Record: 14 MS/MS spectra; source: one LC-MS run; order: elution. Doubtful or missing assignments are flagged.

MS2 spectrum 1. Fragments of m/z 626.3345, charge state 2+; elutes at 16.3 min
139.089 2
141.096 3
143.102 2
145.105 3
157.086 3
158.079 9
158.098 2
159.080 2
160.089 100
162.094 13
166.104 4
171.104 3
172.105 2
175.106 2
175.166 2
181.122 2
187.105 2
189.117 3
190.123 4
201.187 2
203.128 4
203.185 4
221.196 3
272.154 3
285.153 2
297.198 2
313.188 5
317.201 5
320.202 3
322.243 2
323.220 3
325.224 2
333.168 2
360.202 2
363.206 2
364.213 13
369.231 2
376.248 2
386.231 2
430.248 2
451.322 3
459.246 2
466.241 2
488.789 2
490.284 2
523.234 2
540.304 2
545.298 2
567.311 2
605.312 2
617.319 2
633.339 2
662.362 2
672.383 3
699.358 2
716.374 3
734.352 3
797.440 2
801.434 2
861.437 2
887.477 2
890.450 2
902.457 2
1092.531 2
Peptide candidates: no confident match

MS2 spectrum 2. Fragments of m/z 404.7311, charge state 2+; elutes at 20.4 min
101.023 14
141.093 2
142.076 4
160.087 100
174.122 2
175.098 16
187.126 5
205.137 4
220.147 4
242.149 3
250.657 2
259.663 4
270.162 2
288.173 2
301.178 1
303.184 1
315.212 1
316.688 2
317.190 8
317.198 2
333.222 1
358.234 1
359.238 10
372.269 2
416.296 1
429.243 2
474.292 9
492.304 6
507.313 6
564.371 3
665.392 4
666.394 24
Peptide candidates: unknown

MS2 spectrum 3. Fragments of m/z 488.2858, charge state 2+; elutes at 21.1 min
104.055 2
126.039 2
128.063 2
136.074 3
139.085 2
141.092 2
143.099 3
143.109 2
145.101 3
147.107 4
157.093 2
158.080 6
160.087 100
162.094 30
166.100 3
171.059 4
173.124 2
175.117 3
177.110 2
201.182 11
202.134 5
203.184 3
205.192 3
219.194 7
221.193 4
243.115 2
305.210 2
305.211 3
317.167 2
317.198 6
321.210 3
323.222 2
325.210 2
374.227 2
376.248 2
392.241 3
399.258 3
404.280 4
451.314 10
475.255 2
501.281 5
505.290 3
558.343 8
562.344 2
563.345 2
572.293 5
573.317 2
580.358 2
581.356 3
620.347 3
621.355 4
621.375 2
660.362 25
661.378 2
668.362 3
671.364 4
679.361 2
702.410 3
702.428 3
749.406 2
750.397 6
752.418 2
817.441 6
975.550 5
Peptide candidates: not identified

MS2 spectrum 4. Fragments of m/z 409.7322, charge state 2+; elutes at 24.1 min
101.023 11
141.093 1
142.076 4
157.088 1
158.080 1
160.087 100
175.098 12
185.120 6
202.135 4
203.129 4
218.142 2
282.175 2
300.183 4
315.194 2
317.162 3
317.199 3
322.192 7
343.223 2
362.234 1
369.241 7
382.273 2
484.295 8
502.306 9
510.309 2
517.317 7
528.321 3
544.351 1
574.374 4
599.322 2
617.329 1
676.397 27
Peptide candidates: no reliable match

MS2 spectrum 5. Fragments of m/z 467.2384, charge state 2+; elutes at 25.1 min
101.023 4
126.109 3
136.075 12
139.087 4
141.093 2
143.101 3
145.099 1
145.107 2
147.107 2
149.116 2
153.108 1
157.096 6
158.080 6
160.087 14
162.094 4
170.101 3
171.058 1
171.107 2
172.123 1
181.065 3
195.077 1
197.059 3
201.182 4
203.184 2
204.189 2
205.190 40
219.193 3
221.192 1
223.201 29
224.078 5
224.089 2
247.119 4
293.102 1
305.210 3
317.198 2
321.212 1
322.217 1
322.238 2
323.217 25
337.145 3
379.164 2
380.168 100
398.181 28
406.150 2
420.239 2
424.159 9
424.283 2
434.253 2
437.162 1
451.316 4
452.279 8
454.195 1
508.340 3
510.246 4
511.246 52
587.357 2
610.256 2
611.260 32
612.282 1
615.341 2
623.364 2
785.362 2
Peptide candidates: no peptide assigned

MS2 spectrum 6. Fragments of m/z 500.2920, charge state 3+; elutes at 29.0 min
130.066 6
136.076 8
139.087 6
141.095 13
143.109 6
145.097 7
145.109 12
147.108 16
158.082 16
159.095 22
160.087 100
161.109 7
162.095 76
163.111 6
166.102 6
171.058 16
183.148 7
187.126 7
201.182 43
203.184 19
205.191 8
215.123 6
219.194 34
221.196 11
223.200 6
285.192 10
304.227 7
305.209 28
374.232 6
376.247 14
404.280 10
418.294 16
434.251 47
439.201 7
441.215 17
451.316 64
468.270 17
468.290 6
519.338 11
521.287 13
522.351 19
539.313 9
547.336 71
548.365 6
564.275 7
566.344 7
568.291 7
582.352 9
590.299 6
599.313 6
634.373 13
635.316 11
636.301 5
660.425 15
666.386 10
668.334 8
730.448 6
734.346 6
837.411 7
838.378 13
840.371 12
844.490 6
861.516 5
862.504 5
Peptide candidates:
#1 (+304.21)-ELIEQMK(+304.21): 45%
#2 (+304.21)-LEIEQMK(+304.21): 15%
Labelled peaks (best match): 305.209 is whole tag | 434.251 is b1 | 451.316 is y1 | 468.270 is y5-NH3++ | 519.338 is a2 | 547.336 is b2 | 582.352 is y2 | 660.425 is b3

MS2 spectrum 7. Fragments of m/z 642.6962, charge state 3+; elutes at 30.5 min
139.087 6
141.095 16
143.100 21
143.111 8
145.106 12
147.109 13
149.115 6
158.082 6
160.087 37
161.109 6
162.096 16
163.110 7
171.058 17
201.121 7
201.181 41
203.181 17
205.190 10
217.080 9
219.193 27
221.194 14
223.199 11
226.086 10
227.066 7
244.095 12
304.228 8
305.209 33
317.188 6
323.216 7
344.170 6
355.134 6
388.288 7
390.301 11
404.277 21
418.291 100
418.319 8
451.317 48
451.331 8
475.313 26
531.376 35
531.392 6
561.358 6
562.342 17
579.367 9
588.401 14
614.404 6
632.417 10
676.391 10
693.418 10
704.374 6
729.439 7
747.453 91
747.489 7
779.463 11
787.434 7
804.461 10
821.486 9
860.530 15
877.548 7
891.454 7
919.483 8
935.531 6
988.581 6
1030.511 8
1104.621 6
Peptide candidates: not identified

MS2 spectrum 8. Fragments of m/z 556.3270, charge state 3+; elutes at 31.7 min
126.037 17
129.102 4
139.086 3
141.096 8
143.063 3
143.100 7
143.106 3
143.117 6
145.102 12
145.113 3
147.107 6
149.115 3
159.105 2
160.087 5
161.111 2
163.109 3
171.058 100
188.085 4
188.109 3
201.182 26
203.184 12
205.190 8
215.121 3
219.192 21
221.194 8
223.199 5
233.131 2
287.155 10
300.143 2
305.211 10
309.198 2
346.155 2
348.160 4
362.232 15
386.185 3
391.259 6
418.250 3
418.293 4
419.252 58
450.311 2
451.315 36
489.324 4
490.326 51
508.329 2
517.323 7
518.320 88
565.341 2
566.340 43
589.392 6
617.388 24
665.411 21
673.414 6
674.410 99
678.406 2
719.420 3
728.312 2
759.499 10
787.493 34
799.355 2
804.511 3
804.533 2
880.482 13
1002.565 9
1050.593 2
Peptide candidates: no peptide assigned

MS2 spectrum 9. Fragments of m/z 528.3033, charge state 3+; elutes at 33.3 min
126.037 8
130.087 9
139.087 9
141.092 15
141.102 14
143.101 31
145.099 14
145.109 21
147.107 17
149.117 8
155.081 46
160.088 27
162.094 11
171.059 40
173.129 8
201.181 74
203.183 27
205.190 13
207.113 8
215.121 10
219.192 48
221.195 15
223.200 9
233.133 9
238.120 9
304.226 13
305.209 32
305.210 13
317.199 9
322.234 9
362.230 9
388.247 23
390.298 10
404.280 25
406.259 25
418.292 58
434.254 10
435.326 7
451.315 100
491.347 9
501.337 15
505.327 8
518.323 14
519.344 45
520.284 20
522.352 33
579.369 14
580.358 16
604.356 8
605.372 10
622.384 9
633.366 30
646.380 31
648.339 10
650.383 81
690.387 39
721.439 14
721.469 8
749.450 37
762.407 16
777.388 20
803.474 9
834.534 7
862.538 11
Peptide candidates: not identified

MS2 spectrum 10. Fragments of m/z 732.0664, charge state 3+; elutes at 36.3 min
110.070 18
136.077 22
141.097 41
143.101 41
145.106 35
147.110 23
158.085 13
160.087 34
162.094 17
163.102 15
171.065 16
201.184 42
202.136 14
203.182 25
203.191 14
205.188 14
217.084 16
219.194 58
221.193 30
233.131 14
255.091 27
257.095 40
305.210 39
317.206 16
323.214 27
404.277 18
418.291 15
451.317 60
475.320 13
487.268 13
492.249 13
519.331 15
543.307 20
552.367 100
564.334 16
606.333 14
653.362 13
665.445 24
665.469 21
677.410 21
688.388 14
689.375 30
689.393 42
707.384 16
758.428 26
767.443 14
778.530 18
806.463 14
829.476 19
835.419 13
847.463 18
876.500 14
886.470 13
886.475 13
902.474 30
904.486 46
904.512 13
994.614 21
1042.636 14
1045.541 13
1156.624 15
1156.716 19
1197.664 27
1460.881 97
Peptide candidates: unassigned

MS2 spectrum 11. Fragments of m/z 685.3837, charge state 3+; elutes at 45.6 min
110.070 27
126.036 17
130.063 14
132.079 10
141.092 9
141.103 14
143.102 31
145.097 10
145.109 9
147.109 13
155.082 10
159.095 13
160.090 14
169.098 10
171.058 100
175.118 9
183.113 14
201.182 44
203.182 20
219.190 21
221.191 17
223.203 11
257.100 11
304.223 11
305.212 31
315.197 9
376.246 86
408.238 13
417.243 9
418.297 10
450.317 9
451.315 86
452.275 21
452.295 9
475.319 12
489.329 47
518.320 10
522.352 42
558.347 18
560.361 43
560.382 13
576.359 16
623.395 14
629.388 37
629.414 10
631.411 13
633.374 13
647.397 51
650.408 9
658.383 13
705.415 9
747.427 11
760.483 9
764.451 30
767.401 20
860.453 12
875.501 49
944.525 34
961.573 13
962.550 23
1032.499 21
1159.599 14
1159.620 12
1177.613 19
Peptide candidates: none found

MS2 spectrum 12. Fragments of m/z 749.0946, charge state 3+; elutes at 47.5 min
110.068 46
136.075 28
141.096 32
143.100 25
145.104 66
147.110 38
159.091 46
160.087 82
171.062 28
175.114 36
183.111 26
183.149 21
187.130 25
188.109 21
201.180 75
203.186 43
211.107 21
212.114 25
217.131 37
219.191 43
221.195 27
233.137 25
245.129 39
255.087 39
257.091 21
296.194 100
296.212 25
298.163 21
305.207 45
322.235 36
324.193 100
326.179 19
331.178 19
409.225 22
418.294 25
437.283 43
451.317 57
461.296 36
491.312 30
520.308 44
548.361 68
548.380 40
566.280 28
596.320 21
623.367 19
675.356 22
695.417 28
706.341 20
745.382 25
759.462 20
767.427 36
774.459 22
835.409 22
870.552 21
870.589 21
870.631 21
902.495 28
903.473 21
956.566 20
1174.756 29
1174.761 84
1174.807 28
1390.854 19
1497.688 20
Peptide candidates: no peptide assigned

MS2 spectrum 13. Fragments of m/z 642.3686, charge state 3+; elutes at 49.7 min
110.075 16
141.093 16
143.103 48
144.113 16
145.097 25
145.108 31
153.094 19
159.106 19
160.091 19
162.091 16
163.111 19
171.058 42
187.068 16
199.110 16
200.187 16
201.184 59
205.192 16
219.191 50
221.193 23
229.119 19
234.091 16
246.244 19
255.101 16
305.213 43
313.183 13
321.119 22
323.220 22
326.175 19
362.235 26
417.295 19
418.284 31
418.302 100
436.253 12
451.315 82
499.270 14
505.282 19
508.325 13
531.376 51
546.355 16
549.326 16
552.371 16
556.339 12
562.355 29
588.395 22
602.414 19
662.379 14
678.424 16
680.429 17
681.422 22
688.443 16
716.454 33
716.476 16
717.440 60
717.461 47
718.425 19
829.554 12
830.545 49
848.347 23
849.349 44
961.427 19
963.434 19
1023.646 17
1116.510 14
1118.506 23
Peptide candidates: no peptide assigned

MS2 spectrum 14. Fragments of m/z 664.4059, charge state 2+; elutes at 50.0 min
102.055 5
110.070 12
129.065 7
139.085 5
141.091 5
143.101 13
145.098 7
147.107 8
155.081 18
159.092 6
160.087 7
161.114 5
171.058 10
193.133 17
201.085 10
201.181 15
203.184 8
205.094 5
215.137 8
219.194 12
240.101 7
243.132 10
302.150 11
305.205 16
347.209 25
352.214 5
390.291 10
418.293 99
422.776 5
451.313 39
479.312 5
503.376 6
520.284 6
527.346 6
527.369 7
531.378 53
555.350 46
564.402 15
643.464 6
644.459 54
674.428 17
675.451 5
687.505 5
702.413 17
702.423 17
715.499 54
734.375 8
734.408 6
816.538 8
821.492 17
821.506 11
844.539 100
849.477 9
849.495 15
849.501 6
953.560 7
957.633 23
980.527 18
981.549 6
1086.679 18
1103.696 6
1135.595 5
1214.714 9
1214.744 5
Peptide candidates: unassigned

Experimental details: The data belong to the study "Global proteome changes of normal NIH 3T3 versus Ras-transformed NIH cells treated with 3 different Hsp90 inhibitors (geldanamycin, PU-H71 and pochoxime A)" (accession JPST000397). In terms of species, the sample is from Mus musculus. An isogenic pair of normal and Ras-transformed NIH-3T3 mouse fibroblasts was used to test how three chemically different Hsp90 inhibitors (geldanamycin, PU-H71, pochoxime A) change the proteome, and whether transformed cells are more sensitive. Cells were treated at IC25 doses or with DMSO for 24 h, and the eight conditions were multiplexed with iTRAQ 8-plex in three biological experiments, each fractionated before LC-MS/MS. Recorded for this sample: material: cultured fibroblast cells; time: 24 h treatment; medium: DMEM with 10% fetal bovine serum; mixed in run: normal NIH-3T3 and Ras-transformed NIH-3T3 cells treated with vehicle (DMSO), geldanamycin, PU-H71 or pochoxime A. Cleavage enzyme: trypsin. The spectra were recorded on TripleTOF 5600.